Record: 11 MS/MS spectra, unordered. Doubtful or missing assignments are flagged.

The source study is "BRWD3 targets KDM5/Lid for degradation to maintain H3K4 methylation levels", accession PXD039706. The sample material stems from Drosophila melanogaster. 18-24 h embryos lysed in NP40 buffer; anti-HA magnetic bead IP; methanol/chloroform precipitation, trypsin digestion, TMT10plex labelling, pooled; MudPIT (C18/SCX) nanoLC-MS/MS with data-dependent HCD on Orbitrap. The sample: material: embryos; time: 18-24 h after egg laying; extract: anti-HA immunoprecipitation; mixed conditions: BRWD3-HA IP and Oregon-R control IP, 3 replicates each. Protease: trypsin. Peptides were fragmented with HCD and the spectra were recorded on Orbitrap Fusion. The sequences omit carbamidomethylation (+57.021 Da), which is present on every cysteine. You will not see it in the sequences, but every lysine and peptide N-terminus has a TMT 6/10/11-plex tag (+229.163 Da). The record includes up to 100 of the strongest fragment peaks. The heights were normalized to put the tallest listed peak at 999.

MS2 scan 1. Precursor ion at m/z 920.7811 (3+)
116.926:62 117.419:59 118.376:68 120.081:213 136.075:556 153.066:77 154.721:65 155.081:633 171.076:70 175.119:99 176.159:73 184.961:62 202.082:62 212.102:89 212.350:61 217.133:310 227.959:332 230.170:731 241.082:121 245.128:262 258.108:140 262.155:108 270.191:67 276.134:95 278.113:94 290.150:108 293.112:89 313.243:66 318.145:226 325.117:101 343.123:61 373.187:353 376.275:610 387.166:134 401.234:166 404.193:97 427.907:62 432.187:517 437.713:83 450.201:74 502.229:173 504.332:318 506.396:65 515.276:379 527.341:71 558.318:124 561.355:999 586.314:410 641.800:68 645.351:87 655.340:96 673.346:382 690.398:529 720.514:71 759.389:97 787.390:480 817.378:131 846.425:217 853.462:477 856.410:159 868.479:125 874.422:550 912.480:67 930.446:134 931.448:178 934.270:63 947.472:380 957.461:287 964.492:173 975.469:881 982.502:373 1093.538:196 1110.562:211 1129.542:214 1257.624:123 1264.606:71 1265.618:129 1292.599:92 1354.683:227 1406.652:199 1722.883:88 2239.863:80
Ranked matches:
1. GNNASNSTPGYNPFQEYEGQK (almost certain)
Molecular formula: C114[13C]8H180N30[15N]2O41
Calculated monoisotopic mass: 2759.3193 Da
Explained intensity: 81%
Fragment ions: 376.275 -> y1 | 504.332 -> y2 | 561.355 -> y3 | 690.398 -> y4 | 853.462 -> y5 | 982.502 -> y6 | 1110.562 -> y7 | 1257.624 -> y8 | 1354.683 -> y9 | 401.234 -> b2 | 515.276 -> b3 | 586.314 -> b4 | 673.346 -> b5 | 787.390 -> b6 | 874.422 -> b7 | 975.469 -> b8 | 1129.542 -> b10 | 1292.599 -> b11 | 1406.652 -> b12 | 964.492 -> y6-H2O | 1093.538 -> y7-NH3 | 655.340 -> b5-H2O | 856.410 -> b7-H2O | 957.461 -> b8-H2O | 558.318 -> a4 | 645.351 -> a5 | 759.389 -> a6 | 846.425 -> a7 | 947.472 -> a8 | 1264.606 -> a11 | 155.081 -> internal PG | 202.082 -> internal SN | 212.102 -> internal NP | 217.133 -> internal PF-CO | 245.128 -> internal PF | 258.108 -> internal QE | 276.134 -> internal FQ | 278.113 -> internal YN | 293.112 -> internal EY | 318.145 -> internal PGY | 373.187 -> internal PFQ | 432.187 -> internal PGYN | 502.229 -> internal PFQE | 120.081 -> F immonium | 136.075 -> Y immonium | 230.170 -> cleaved tag

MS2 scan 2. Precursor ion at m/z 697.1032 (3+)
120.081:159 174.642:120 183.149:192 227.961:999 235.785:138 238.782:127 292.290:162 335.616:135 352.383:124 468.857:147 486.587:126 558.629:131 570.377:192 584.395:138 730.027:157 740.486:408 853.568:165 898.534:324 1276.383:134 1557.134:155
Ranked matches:
1. VAGLLGLPIQPLIDALTR (about even)
Fragment ions: 898.534 -> y8 | 570.377 -> b4 | 740.486 -> b6 | 853.568 -> b7

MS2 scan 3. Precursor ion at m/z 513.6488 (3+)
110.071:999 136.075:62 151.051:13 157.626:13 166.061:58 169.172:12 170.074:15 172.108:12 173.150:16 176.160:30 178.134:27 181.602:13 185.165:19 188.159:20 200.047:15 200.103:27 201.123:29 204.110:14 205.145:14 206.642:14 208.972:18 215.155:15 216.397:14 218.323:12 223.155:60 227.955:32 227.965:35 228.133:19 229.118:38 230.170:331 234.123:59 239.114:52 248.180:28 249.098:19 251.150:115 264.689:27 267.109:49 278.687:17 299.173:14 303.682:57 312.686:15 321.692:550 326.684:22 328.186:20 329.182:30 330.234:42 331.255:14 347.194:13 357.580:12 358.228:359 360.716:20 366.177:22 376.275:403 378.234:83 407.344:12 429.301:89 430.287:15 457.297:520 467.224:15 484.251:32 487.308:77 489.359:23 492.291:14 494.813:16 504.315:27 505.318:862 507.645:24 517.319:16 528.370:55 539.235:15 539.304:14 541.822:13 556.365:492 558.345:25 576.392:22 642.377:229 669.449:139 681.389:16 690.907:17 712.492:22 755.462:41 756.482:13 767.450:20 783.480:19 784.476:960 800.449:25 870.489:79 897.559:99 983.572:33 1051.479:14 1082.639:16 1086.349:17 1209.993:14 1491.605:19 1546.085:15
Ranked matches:
1. QVVIDLHEK (almost certain)
Molecular formula: C64[13C]8H121N15[15N]2O19
Calculated monoisotopic mass: 1537.9234 Da
Explained intensity: 85%
Fragment ions: 376.275 -> y1 | 505.318 -> y2 | 642.377 -> y3 | 321.692 -> y3²⁺ | 755.462 -> y4 | 378.234 -> y4²⁺ | 870.489 -> y5 | 983.572 -> y6 | 492.291 -> y6²⁺ | 1082.639 -> y7 | 541.822 -> y7²⁺ | 358.228 -> b1 | 457.297 -> b2 | 556.365 -> b3 | 669.449 -> b4 | 784.476 -> b5 | 897.559 -> b6 | 487.308 -> y2-H2O | 312.686 -> y3-H2O²⁺ | 767.450 -> b5-NH3 | 330.234 -> a1 | 429.301 -> a2 | 528.370 -> a3 | 756.482 -> a5 | 507.645 -> prec-H2O³⁺ | 201.123 -> internal ID-CO | 223.155 -> internal LH-CO | 229.118 -> internal ID | 239.114 -> internal HE-CO | 249.098 -> internal HE-H2O | 251.150 -> internal LH | 267.109 -> internal HE | 328.186 -> internal VID | 366.177 -> internal DLH | 110.071 -> H immonium | 230.170 -> cleaved tag

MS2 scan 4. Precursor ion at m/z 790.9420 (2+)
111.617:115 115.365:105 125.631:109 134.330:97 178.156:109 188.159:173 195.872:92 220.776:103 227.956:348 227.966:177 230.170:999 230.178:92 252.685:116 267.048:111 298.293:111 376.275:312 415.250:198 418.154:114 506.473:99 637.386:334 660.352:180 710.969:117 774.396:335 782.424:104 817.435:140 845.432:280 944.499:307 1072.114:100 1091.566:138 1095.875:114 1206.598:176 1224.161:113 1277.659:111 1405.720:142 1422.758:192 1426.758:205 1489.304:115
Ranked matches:
1. GQGTSNAVFNK (almost certain)
Molecular formula: C63[13C]8H115N17[15N]2O21
Calculated monoisotopic mass: 1579.8724 Da
Explained intensity: 51%
Fragment ions: 376.275 -> y1 | 637.386 -> y3 | 415.250 -> b2 | 660.352 -> b5 | 774.396 -> b6 | 845.432 -> b7 | 944.499 -> b8 | 1091.566 -> b9 | 1277.659 -> y10-NH3 | 817.435 -> a7 | 782.424 -> prec-NH3²⁺ | 230.170 -> cleaved tag

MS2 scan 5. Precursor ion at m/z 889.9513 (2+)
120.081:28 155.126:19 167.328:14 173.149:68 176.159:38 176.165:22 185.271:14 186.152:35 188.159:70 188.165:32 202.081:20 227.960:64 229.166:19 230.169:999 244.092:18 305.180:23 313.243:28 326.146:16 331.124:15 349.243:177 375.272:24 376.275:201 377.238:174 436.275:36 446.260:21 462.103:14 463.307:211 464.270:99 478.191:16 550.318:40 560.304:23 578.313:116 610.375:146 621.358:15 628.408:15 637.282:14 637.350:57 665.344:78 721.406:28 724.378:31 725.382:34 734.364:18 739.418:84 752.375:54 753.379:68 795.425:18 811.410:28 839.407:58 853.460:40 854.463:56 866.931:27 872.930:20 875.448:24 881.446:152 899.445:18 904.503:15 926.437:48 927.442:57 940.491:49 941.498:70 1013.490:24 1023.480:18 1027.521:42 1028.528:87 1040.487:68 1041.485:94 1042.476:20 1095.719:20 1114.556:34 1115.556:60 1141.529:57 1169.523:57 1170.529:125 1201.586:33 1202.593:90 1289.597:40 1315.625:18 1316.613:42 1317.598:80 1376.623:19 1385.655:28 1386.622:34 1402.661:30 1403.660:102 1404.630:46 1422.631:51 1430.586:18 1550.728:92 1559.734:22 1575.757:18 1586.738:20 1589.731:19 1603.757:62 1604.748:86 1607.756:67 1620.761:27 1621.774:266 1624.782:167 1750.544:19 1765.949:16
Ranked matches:
1. FSNSSSSNEFSK (almost certain)
Molecular formula: C71[13C]8H121N17[15N]2O27
Calculated monoisotopic mass: 1777.8888 Da
Explained intensity: 52%
Fragment ions: 376.275 -> y1 | 463.307 -> y2 | 610.375 -> y3 | 739.418 -> y4 | 853.460 -> y5 | 940.491 -> y6 | 1027.521 -> y7 | 1114.556 -> y8 | 1201.586 -> y9 | 1315.625 -> y10 | 1402.661 -> y11 | 377.238 -> b1 | 464.270 -> b2 | 578.313 -> b3 | 665.344 -> b4 | 752.375 -> b5 | 839.407 -> b6 | 926.437 -> b7 | 1040.487 -> b8 | 1169.523 -> b9 | 721.406 -> y4-H2O | 446.260 -> b2-H2O | 560.304 -> b3-H2O | 734.364 -> b5-H2O | 349.243 -> a1 | 436.275 -> a2 | 550.318 -> a3 | 637.350 -> a4 | 724.378 -> a5 | 811.410 -> a6 | 1141.529 -> a9 | 331.124 -> internal SNE | 478.191 -> internal SNEF | 120.081 -> F immonium | 230.169 -> cleaved tag | 927.442 -> b7 M+1

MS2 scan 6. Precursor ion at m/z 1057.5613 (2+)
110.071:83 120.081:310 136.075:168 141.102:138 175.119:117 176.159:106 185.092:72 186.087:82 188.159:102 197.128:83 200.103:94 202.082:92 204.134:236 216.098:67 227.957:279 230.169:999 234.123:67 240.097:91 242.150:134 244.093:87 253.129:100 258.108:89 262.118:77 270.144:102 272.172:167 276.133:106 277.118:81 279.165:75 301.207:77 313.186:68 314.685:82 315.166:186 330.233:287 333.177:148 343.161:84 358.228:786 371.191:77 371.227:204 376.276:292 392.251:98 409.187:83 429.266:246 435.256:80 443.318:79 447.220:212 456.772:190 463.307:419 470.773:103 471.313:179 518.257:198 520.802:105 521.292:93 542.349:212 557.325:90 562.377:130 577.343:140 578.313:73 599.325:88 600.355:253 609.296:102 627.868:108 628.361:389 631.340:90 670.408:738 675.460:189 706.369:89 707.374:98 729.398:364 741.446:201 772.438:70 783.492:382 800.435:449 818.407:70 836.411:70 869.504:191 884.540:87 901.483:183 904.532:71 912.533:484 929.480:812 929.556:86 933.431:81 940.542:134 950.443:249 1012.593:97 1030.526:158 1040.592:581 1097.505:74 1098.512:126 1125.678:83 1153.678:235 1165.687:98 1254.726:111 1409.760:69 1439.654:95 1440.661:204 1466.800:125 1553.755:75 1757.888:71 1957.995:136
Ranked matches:
1. QYGQEDFLNDLVSK (almost certain)
Molecular formula: C89[13C]8H150N20[15N]2O30
Calculated monoisotopic mass: 2113.1097 Da
Explained intensity: 24%
Fragment ions: 376.276 -> y1 | 463.307 -> y2 | 562.377 -> y3 | 675.460 -> y4 | 904.532 -> y6 | 358.228 -> b1 | 521.292 -> b2 | 578.313 -> b3 | 706.369 -> b4 | 950.443 -> b6 | 1097.505 -> b7 | 1439.654 -> b10 | 330.233 -> a1 | 120.081 -> F immonium | 136.075 -> Y immonium | 230.169 -> cleaved tag

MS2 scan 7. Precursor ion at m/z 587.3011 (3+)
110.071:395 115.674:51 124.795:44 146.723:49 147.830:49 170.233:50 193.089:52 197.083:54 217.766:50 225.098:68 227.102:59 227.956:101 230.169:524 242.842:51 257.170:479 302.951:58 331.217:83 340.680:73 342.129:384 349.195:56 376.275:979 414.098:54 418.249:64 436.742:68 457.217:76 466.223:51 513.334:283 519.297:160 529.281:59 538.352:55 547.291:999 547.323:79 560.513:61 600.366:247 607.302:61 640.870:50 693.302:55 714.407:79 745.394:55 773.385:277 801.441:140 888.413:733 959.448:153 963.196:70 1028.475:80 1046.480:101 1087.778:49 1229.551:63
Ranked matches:
1. TSEPEDASNSHK (almost certain)
Molecular formula: C67[13C]8H120N18[15N]2O28
Calculated monoisotopic mass: 1758.8790 Da
Explained intensity: 84%
Fragment ions: 376.275 -> y1 | 513.334 -> y2 | 257.170 -> y2²⁺ | 600.366 -> y3 | 714.407 -> y4 | 801.441 -> y5 | 436.742 -> y6²⁺ | 607.302 -> y9²⁺ | 331.217 -> b1 | 418.249 -> b2 | 547.291 -> b3 | 773.385 -> b5 | 888.413 -> b6 | 959.448 -> b7 | 1046.480 -> b8 | 349.195 -> y4-NH3²⁺ | 529.281 -> b3-H2O | 1028.475 -> b8-H2O | 1229.551 -> b10-H2O | 519.297 -> a3 | 745.394 -> a5 | 225.098 -> internal SH | 227.102 -> internal EP | 342.129 -> internal PED | 110.071 -> H immonium | 230.169 -> cleaved tag

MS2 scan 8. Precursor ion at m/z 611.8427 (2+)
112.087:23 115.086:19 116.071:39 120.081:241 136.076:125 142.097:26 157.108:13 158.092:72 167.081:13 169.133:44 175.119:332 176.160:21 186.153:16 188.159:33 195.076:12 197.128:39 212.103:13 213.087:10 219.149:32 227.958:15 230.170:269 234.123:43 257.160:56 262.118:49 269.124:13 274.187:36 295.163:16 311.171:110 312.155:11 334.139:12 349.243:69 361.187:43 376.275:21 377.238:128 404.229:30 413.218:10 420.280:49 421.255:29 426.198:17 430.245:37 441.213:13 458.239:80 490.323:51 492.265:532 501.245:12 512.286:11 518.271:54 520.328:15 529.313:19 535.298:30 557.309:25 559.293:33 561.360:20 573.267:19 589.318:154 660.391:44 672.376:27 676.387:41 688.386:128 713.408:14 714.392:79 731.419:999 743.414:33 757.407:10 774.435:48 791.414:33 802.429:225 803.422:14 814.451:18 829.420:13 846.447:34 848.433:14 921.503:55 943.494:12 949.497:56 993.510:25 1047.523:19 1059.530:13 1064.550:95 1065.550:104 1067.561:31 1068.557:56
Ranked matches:
1. FDPVNFVR (almost certain)
Molecular formula: C55[13C]4H88N13[15N]O14
Calculated monoisotopic mass: 1221.6709 Da
Explained intensity: 77%
Fragment ions: 175.119 -> y1 | 274.187 -> y2 | 421.255 -> y3 | 535.298 -> y4 | 731.419 -> y6 | 846.447 -> y7 | 377.238 -> b1 | 492.265 -> b2 | 589.318 -> b3 | 688.386 -> b4 | 802.429 -> b5 | 949.497 -> b6 | 157.108 -> y1-H2O | 158.092 -> y1-NH3 | 257.160 -> y2-NH3 | 404.229 -> y3-NH3 | 518.271 -> y4-NH3 | 714.392 -> y6-NH3 | 829.420 -> y7-NH3 | 349.243 -> a1 | 660.391 -> a4 | 774.435 -> a5 | 921.503 -> a6 | 169.133 -> internal PV-CO | 197.128 -> internal PV | 213.087 -> internal DP | 234.123 -> internal NF-CO | 262.118 -> internal NF | 311.171 -> internal PVN | 312.155 -> internal DPV | 361.187 -> internal VNF | 426.198 -> internal DPVN | 458.239 -> internal PVNF | 557.309 -> internal PVNFV | 112.087 -> R-NH3 immonium | 120.081 -> F immonium | 230.170 -> cleaved tag

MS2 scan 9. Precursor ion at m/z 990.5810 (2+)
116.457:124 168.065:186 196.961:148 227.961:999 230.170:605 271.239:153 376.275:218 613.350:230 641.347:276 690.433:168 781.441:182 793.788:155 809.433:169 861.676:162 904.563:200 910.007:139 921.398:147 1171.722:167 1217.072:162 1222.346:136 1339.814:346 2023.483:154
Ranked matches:
1. GPQEPAPVATLNISK (highly likely)
Molecular formula: C83[13C]8H152N20[15N]2O26
Calculated monoisotopic mass: 1979.1457 Da
Explained intensity: 49%
Fragment ions: 376.275 -> y1 | 690.433 -> y4 | 904.563 -> y6 | 1171.722 -> y9 | 1339.814 -> y11 | 641.347 -> b4 | 809.433 -> b6 | 613.350 -> a4 | 781.441 -> a6 | 230.170 -> cleaved tag

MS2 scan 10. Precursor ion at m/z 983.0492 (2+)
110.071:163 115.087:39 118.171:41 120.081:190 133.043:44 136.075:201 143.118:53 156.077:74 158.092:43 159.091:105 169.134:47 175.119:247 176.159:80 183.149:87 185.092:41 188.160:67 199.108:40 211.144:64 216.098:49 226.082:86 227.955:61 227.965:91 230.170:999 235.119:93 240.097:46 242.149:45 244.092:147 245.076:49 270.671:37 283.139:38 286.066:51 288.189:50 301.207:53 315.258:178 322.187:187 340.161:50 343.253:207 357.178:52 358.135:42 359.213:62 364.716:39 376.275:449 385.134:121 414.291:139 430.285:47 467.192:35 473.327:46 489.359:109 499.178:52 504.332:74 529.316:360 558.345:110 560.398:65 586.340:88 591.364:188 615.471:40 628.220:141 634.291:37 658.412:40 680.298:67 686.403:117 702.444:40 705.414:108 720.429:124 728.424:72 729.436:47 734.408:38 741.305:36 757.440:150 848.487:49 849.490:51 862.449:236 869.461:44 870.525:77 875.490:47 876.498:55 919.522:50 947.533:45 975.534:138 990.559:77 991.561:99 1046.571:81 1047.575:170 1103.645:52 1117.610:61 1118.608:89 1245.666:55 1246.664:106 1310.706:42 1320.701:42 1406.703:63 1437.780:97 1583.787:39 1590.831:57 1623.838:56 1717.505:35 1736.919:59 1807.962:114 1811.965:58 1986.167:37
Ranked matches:
1. IADGFELAAQCAIK (almost certain)
Molecular formula: C82[13C]8H147N19[15N]2O25S
Calculated monoisotopic mass: 1964.0807 Da
Explained intensity: 43%
Fragment ions: 376.275 -> y1 | 489.359 -> y2 | 560.398 -> y3 | 720.429 -> y4 | 848.487 -> y5 | 919.522 -> y6 | 990.559 -> y7 | 1103.645 -> y8 | 343.253 -> b1 | 414.291 -> b2 | 529.316 -> b3 | 586.340 -> b4 | 862.449 -> b6 | 975.534 -> b7 | 1046.571 -> b8 | 1117.610 -> b9 | 1245.666 -> b10 | 315.258 -> a1 | 558.345 -> a4 | 947.533 -> a7 | 244.092 -> internal ADG | 120.081 -> F immonium | 133.043 -> C(cam) immonium | 230.170 -> cleaved tag | 849.490 -> y5 M+1

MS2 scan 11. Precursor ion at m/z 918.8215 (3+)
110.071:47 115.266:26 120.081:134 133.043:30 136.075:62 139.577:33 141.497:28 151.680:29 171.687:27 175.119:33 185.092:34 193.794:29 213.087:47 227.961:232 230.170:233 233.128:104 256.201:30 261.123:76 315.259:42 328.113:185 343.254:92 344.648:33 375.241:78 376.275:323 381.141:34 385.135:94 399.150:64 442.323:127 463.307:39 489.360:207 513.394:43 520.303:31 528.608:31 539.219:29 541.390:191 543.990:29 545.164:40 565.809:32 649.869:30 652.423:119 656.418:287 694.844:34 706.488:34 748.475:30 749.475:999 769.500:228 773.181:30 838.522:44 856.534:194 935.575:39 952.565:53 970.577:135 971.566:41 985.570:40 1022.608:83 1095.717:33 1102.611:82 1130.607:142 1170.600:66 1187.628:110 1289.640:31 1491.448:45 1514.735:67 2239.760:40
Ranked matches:
1. LVVDLSNCGPDDAFSSVPYIK (almost certain)
Molecular formula: C118[13C]8H198N26[15N]2O38S
Calculated monoisotopic mass: 2753.4352 Da
Explained intensity: 80%
Fragment ions: 376.275 -> y1 | 489.360 -> y2 | 652.423 -> y3 | 749.475 -> y4 | 375.241 -> y4²⁺ | 935.575 -> y6 | 1022.608 -> y7 | 343.254 -> b1 | 442.323 -> b2 | 541.390 -> b3 | 656.418 -> b4 | 769.500 -> b5 | 856.534 -> b6 | 970.577 -> b7 | 1130.607 -> b8 | 1187.628 -> b9 | 1514.735 -> b12 | 838.522 -> b6-H2O | 952.565 -> b7-H2O | 1170.600 -> b9-NH3 | 315.259 -> a1 | 513.394 -> a3 | 1102.611 -> a8 | 185.092 -> internal PD-CO | 213.087 -> internal PD | 233.128 -> internal PY-CO | 261.123 -> internal PY | 328.113 -> internal PDD | 385.135 -> internal GPDD | 399.150 -> internal PDDA | 120.081 -> F immonium | 133.043 -> C(cam) immonium | 136.075 -> Y immonium | 230.170 -> cleaved tag